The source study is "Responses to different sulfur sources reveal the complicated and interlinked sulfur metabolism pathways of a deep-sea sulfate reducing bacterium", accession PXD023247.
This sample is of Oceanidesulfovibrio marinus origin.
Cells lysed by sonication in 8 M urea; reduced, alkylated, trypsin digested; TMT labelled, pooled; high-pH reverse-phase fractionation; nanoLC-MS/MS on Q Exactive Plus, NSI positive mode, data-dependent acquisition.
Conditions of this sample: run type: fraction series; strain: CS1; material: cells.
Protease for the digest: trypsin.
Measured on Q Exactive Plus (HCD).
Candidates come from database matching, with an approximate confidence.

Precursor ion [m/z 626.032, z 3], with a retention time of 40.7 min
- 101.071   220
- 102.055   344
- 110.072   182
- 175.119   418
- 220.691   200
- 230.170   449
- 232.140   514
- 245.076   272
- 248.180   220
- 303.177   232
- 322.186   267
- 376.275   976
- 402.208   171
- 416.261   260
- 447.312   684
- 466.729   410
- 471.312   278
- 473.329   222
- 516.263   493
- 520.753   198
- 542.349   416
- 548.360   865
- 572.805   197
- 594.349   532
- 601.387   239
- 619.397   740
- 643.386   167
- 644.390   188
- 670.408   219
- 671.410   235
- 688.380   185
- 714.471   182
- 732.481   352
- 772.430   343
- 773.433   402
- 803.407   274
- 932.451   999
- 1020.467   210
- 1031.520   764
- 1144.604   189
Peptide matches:
1) (tmt)-NVSSADEVILATAK(tmt) [0.99]
Elemental formula: C76[13C]8H144N18[15N]2O27; Source protein: DNA gyrase subunit A (gyrA, A0A6P1ZJT4); Position in protein: 667-680; Protein's organism: Oceanidesulfovibrio marinus; Measured neutral mass: 1875.074 Da
Explained peaks:
102.055,imm(E)
230.170,whole tag
245.076,internal DE
376.275,y1+
447.312,y2+
548.360,y3+
601.387,y4-H2O+
619.397,y4+
688.380,b5+
714.471,y5-H2O+
732.481,y5+
803.407,b6+
932.451,b7+
1031.520,b8+
1144.604,b9+